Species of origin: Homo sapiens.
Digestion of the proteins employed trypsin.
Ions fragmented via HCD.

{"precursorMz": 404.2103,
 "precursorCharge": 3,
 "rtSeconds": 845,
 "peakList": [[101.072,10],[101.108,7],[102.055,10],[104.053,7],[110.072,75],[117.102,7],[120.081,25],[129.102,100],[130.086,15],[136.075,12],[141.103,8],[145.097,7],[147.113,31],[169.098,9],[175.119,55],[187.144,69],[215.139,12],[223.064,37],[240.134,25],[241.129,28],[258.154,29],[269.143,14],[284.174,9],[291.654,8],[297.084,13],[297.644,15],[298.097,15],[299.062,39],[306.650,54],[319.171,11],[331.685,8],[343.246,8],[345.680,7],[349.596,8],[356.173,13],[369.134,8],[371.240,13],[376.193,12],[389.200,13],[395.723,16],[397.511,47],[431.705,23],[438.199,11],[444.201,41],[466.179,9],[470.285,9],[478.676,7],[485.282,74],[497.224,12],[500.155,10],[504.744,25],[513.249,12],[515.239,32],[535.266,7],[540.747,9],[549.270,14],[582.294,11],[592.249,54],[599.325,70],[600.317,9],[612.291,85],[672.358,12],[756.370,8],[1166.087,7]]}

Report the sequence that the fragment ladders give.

The precursor ion (m/z 404.2103, charge 3+) has a neutral mass of 1209.609 Da.

Reading the y ions from the C-terminus, with water plus a proton (19.018) as the start:
y1 147.113: +128.095 = K
y2 284.174: +137.061 = H
y3 444.201: +160.027 = C(+57.02)
y4 515.239: +71.038 = A
y5 612.291: +97.052 = P
From the final y ion to the whole peptide (MH+): 598.33 = a gap that this step does not resolve

b ladder from the N-terminus, baseline proton = 1.007:
b2 258.154: +257.147 = a gap that fits E + K, or R + T (order open)
b3 371.240: +113.086 = L/I
b4 485.282: +114.042 = N
b5 599.325: +114.043 = N

Partial sequence: [257.147 Da]LNNPAC[Carbamidomethyl]HK. Any L could be I.

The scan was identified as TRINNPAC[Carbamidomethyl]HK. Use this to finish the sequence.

TR weighs 257.149, for the gap of 257.147.
Peptide mass: 1209.604 Da (calculated).

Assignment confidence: 0.99
What each peak is: 101.108 = immonium K, 110.072 = immonium H, 129.102 = y1-H2O, 130.086 = y1-NH3, 147.113 = y1, 241.129 = b2-NH3, 258.154 = b2, 284.174 = y2, 291.654 = b5-NH3 2+, 306.650 = y5 2+, 343.246 = a3, 369.134 = int. AC[Carbamidomethyl]H, 371.240 = b3, 444.201 = y3, 485.282 = b4, 515.239 = y4, 582.294 = b5-NH3, 599.325 = b5, 612.291 = y5